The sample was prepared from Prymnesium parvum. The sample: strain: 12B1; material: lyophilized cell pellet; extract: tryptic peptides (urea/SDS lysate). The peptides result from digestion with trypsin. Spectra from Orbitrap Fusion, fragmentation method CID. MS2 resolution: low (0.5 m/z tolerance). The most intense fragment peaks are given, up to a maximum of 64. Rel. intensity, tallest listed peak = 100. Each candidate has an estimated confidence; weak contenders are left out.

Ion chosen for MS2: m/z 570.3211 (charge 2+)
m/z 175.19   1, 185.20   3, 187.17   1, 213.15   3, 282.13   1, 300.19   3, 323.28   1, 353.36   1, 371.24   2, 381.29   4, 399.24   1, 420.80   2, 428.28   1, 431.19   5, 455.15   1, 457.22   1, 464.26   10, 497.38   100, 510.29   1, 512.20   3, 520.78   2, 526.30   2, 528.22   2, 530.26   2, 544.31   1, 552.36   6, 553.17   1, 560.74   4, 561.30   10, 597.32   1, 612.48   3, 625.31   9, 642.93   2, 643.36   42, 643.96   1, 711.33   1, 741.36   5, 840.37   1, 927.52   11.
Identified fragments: 497.38 y4; 643.36 b6; 927.52 y8; 561.30 precursor-H2O^2; 464.26 y8^2; 625.31 b6-H2O; 741.36 y6; 381.29 b4-H2O; 213.15 b2; 185.20 a2; 612.48 y5; 300.19 b3; 520.78 y9^2
ID: VLSVEDPPKR (99%)
Chemical formula: C50H86N14O16
Calculated monoisotopic mass: 1138.6346 Da
Error: -6.1 ppm
Matched intensity: 81%
From protein: Electron transfer flavoprotein subunit beta (AB1Y20_001528, A0AB34K805)
Position in protein: 235-244
Stretches of unproven order: P7-R10